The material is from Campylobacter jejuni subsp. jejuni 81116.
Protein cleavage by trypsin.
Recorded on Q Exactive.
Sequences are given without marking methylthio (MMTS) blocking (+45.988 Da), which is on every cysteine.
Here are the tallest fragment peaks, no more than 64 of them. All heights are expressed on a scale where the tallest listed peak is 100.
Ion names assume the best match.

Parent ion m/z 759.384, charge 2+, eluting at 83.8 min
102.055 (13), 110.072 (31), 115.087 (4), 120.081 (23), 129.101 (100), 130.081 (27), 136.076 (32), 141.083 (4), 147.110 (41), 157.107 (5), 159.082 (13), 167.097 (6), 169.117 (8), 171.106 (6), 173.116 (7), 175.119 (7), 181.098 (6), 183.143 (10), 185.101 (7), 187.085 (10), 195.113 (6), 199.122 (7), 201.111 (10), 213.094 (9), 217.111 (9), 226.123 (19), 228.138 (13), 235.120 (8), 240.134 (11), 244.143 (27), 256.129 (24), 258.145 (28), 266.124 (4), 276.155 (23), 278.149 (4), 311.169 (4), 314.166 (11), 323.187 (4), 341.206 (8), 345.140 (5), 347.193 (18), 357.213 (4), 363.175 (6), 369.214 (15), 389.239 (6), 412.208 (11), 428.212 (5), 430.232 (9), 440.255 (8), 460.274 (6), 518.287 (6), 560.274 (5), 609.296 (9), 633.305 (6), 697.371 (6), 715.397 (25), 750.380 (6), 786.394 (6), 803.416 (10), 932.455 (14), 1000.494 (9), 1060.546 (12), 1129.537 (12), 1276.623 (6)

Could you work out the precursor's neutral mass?
The calculation (m/z − 1.00728) × 2 returns 1516.753 Da.

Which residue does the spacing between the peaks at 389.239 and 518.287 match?
The interval measures 129.048 and matches glutamate (E), residue mass 129.043.

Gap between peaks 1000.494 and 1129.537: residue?
Difference 129.043, in line with glutamate (E) (residue mass 129.043).

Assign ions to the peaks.
102.06: immonium E, 129.10: y_1-H2O, 147.11: y_1, 258.15: y_2-H2O, 276.16: y_2, 345.14: b_4, 389.24: y_3, 518.29: y_4, 633.31: y_5, 750.38: precursor-H2O²⁺, 786.39: b_8, 803.42: y_7, 932.46: y_8, 1000.49: b_10, 1060.55: y_9, 1129.54: b_11

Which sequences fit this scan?
  TGEGLKEAVDELEK	0.99

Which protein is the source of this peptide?
Fumarate reductase flavoprotein subunit (F9I23_07635, A0A626NCS5), residues 488 to 501; number of other genes with the same peptide: 20.

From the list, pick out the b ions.
b4, b8, b10 and b11.

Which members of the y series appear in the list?
y1, y2, y3, y4, y5, y7, y8 and y9.

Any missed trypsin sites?
1 (after K6).